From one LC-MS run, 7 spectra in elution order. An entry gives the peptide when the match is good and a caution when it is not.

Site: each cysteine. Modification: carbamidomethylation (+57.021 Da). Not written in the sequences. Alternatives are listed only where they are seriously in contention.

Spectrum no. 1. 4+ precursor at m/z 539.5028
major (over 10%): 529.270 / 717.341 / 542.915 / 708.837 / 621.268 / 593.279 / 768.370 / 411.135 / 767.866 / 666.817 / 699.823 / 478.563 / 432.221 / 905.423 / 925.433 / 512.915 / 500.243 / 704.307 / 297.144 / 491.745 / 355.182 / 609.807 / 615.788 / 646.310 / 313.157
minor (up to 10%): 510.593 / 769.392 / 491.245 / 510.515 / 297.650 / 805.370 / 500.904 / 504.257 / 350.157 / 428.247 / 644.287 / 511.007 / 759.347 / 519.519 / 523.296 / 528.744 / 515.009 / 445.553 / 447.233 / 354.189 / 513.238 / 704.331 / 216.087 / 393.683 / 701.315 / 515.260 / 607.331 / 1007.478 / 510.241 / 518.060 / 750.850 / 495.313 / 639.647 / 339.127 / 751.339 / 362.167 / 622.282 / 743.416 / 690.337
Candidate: SRS(ph)PITTNHRPSPDPEQR - likely, 80%; S(ph)RSPITTNHRPSPDPEQR - long shot, 10%
The peaks do not settle the modification site.
Source protein: Transcription factor ETV6 (ETV6, P41212)
Marked peaks under the best match:
  313.157 b3-H3PO4
  362.167 y6-H2O²⁺
  411.135 b3
  432.221 y3
  478.563 y12³⁺
  515.009 prec-H3PO4⁴⁺
  515.260 prec-H3PO4⁴⁺+i
  523.296 b5-H3PO4
  529.270 y4
  542.915 b14³⁺
  593.279 a5
  609.807 y10²⁺
  615.788 b10²⁺
  621.268 b5
  644.287 y5
  666.817 y11²⁺
  704.307 b6-H2O
  708.837 y12-NH3²⁺
  717.341 y12²⁺
  759.347 y13-NH3²⁺
  767.866 y13²⁺
  768.370 y13²⁺+i
  805.370 b7-H2O
  925.433 y8

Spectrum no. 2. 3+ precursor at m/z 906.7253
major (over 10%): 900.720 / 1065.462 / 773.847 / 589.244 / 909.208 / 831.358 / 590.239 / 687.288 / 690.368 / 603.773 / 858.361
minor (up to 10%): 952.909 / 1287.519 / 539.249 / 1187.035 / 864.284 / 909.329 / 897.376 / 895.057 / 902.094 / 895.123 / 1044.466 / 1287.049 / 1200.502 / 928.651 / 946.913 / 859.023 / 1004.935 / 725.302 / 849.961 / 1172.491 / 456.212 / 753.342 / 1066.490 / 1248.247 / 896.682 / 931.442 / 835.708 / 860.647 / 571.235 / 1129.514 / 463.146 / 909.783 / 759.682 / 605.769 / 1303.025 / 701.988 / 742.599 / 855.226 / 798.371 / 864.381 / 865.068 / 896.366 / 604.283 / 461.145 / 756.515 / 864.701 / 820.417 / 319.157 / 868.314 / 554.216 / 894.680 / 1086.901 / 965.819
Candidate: ESEDKPEIEDVGS(-h2o)DEEEEKKDGDK - long shot, 30%; ESEDKPEIEDVGSD(-h2o)EEEEKKDGDK - long shot, 5%; none of these - likely, 65%
The peaks do not settle the modification site.
Marked peaks under the best match:
  319.157 y3
  461.145 b4
  539.249 y9²⁺
  571.235 b5-H2O
  589.244 b5
  603.773 y10²⁺
  687.288 y12-NH3²⁺
  690.368 y6
  773.847 y14²⁺
  831.358 y15²⁺
  900.720 prec-H2O³⁺
  931.442 y8-NH3
  1065.462 y19²⁺
  1129.514 y20²⁺
  1172.491 b10
  1187.035 y21²⁺
  1200.502 b21²⁺

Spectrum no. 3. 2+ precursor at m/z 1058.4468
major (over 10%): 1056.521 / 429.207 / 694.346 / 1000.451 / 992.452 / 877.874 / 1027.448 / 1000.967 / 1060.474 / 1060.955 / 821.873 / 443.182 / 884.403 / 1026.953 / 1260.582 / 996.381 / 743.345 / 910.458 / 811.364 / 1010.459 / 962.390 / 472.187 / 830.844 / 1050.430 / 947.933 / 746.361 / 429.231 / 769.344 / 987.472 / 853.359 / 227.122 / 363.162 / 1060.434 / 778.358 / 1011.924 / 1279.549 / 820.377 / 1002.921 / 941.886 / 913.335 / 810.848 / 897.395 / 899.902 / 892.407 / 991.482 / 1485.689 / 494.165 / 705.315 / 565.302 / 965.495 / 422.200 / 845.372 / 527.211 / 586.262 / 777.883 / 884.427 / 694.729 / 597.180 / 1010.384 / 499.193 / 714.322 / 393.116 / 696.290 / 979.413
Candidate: YAQTS(ph)PQGM(ox)PQHPPAPQGQ - likely, 75%; YAQT(ph)SPQGM(ox)PQHPPAPQGQ - long shot, 10%
The peaks do not settle the modification site.
Source protein: Far upstream element-binding protein 1 (FUBP1, Q96AE4)
Marked peaks under the best match:
  363.162 b3
  393.116 int S(ph)PQ
  429.207 y4
  494.165 int QTS(ph)P
  694.346 y7
  743.345 y14²⁺
  892.407 y17-H3PO4²⁺
  913.335 b8
  962.390 b9-H3PO4
  996.381 b9-CH4SO
  1056.521 y10
  1260.582 y12
  1485.689 y14

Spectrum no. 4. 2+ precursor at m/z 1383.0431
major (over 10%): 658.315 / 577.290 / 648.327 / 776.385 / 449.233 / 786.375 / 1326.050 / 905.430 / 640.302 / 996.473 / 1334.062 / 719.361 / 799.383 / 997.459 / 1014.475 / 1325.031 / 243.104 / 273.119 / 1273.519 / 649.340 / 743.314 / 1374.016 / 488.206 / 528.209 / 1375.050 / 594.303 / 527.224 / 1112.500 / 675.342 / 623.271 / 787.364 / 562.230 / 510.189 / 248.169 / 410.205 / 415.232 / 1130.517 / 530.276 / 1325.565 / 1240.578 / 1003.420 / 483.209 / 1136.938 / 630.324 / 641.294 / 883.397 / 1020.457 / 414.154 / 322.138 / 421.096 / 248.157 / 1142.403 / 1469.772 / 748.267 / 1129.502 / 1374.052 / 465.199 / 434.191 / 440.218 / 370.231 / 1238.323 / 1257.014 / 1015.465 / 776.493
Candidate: GTGSGGQLQDLDCSSS(ph)DDEGAAQNSTK - long shot, 35%; GTGSGGQLQDLDCSS(ph)SDDEGAAQNSTK - long shot, 35%; GTGSGGQLQDLDCS(ph)SSDDEGAAQNSTK - long shot, 20%
The peaks do not settle the modification site.
Source protein: Signal recognition particle receptor subunit alpha (SRPRA, P08240)
Marked peaks under the best match:
  248.157 y2
  449.233 y4
  527.224 b7-H2O
  528.209 b7-NH3
  577.290 y5
  630.324 y6-H2O
  640.302 b8-H2O
  641.294 b8-NH3
  648.327 y6
  658.315 b8
  719.361 y7
  776.385 y8
  786.375 b9
  883.397 b10-H2O
  905.430 y9
  996.473 b11-H2O
  997.459 b11-NH3
  1003.420 y10-NH3
  1014.475 b11
  1020.457 y10
  1112.500 b12-NH3
  1129.502 b12
  1334.062 prec-H3PO4²⁺
  1374.052 prec-H2O²⁺

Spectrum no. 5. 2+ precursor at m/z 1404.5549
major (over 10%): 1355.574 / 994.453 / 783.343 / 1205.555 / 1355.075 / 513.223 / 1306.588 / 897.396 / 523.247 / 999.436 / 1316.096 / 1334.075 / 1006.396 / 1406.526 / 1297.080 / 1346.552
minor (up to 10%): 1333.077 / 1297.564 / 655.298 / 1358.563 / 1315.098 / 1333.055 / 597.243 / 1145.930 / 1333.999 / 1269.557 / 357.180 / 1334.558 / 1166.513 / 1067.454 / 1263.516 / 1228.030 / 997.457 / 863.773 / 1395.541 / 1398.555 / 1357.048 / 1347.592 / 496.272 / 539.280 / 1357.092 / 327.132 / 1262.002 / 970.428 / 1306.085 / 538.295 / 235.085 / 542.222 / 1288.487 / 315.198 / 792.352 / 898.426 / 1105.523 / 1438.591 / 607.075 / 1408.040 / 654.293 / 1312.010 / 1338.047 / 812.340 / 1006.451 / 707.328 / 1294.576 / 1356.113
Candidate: SVCGHLENTS(ph)VGNS(ph)PNPSSAENSFR selected as M+1 - likely, 65%; SVCGHLENT(ph)SVGNS(ph)PNPSSAENSFR selected as M+1 - long shot, 15%; none of these - long shot, 20%
The peaks do not settle the modification site.
Source protein: GRAM domain-containing protein 2B (GRAMD2B, Q96HH9)
Marked peaks under the best match:
  654.293 b6
  655.298 b6+i
  783.343 b7
  792.352 y7-H2O
  897.396 b8
  994.453 y9
  1067.454 b10-H3PO4
  1166.513 b11-H3PO4
  1205.555 y11
  1262.002 y23-H3PO4²⁺
  1355.075 prec-H3PO4²⁺
  1355.574 prec-H3PO4²⁺+i
  1395.541 prec-NH3²⁺

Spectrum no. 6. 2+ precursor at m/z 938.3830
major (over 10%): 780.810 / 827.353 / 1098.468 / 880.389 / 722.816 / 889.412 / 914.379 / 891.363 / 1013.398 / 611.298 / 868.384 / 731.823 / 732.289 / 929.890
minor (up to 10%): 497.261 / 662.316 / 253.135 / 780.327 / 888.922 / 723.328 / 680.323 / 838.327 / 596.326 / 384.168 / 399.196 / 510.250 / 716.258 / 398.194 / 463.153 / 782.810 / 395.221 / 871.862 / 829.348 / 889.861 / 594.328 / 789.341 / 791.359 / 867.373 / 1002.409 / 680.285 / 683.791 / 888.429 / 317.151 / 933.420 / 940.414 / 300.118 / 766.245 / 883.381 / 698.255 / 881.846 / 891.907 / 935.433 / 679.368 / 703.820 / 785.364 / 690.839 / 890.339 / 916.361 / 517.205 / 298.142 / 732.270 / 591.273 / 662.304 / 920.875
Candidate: LSDPPTS(ph)PSSPSQMMPH - very likely, 95%
PTMs: phosphorylation on S7
Molecular formula: C75H119N20O30PS2
Matched intensity: 45%
Source protein: Myotubularin (MTM1, Q13496)
Cleavage: one end was not made by the enzyme
Order taken from the database: P8-S9, P11-M14, M15-H17
Marked peaks:
  298.142 b3-H2O
  300.118 int SDP
  384.168 y3
  510.250 b5
  611.298 b6
  680.323 b7-H3PO4
  731.823 y14-H3PO4²⁺
  732.289 y13²⁺
  780.810 y14²⁺
  789.341 y15-H3PO4²⁺
  827.353 y7
  838.327 y15²⁺
  881.846 y16²⁺
  889.412 prec-H3PO4²⁺
  914.379 y8
  929.890 prec-NH3²⁺
  1098.468 y10

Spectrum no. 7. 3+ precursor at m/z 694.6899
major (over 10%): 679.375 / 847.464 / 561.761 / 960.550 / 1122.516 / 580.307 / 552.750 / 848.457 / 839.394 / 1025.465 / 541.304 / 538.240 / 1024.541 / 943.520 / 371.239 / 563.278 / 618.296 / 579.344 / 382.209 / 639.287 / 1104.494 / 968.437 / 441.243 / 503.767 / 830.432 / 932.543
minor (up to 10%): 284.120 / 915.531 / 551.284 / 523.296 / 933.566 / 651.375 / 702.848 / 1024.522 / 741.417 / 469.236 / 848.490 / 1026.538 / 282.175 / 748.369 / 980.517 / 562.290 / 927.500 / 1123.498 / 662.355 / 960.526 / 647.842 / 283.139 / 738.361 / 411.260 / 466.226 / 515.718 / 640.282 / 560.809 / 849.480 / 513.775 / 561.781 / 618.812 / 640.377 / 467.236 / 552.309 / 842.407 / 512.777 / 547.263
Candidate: PLSPANVPALPGETVTS(ph)PVR - very likely, 95%
PTMs: phosphorylation on S17
Molecular formula: C89H149N24O31P
Matched intensity: 70%
Source protein: MICAL-like protein 2 (MICALL2, Q8IY33)
Order taken from the database: P1-N6, P8-A9, P18-R20
Marked peaks:
  283.139 int PAN
  371.239 y3
  382.209 int PANV
  512.777 y10-H3PO4²⁺
  538.240 y4
  541.304 y5-H3PO4
  552.309 a6
  552.750 y10-H2O²⁺
  561.761 y10²⁺
  562.290 b6-H2O
  563.278 b6-NH3
  580.307 b6
  618.296 y11²⁺
  639.287 y5
  640.377 y6-H3PO4
  662.355 b7-NH3
  679.375 b7
  738.361 y6
  741.417 y7-H3PO4
  830.432 b9-NH3
  839.394 y7
  847.464 b9
  927.500 y9-H3PO4
  943.520 b10-NH3
  960.550 b10
  968.437 y8
  1024.541 y10-H3PO4
  1025.465 y9
  1104.494 y10-H2O
  1122.516 y10

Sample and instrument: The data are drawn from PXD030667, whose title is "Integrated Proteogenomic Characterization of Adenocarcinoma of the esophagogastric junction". Source species: Homo sapiens. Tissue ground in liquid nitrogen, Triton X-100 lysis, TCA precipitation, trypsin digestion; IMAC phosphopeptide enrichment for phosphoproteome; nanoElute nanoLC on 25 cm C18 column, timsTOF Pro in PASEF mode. The peptides result from digestion with trypsin.